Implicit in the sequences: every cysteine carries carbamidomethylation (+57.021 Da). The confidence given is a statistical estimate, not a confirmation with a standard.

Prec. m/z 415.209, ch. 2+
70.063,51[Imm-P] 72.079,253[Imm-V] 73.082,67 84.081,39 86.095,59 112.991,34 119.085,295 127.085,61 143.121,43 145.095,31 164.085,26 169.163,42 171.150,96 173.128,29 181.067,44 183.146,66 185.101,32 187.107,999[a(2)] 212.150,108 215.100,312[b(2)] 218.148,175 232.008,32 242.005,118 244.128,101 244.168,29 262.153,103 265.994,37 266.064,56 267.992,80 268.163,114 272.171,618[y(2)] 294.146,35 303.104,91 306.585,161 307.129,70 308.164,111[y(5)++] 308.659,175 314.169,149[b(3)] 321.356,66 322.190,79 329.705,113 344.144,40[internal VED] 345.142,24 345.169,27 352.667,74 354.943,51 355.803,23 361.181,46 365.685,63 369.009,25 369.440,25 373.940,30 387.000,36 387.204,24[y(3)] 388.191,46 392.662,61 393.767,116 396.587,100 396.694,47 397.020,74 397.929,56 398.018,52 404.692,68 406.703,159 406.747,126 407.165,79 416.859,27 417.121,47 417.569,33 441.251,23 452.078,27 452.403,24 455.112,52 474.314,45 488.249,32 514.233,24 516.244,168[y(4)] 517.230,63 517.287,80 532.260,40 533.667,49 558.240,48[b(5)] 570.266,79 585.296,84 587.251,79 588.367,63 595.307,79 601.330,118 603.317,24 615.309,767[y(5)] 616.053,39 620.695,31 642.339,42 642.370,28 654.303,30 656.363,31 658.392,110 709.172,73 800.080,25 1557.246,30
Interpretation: DVVEDPR
Posterior probability: 0.90
Modified residues: none
Monoisotopic mass: 828.3977 Da
From protein: dihydrolipoyllysine-residue succinyltransferase (L484_011938, W9R4B7)
Protein positions: 412-418
Residues whose order the peaks leave open: D1-V2, P6-R7

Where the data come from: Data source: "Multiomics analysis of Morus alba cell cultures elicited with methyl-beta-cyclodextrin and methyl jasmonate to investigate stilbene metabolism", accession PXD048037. Species: Morus alba. Experimental condition: material: suspension culture cells; extract: total protein, phenol extraction, tryptic digest. Proteins were digested with trypsin. Instrument used: 6550 iFunnel Q-TOF LC/MS. Fragmentation used: CID.